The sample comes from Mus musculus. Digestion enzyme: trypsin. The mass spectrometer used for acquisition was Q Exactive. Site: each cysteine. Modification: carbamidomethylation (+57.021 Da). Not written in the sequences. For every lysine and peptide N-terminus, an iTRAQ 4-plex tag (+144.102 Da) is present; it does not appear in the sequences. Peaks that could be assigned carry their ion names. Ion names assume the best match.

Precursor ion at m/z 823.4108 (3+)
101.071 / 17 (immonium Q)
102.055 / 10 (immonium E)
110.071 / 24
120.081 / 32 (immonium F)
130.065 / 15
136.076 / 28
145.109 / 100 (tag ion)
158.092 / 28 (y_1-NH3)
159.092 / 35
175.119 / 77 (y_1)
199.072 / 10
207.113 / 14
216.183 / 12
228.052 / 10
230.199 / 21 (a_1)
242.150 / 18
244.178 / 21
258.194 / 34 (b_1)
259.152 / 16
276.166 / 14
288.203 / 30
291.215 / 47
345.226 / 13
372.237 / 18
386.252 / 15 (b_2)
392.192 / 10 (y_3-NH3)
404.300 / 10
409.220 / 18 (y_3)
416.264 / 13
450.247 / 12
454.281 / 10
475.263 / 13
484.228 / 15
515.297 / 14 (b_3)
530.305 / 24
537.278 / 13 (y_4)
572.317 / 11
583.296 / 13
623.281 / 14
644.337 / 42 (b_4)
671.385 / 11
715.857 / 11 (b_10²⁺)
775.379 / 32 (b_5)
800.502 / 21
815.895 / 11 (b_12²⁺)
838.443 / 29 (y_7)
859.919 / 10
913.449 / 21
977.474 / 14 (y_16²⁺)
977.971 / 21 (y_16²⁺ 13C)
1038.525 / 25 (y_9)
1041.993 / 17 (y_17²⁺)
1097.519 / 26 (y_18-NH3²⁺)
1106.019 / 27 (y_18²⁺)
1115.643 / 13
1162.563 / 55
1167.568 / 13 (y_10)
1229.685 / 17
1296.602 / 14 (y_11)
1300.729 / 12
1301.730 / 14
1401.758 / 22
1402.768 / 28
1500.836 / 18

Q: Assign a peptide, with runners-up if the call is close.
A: LQEEMLQREEAESTLQSFR
Assignment confidence: very strong, 99%

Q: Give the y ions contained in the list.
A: y1, y3, y4, y7, y9, y10, y11, y16, y17 and y18.

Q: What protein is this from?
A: Vimentin (Vim, P20152), residues 189 to 207.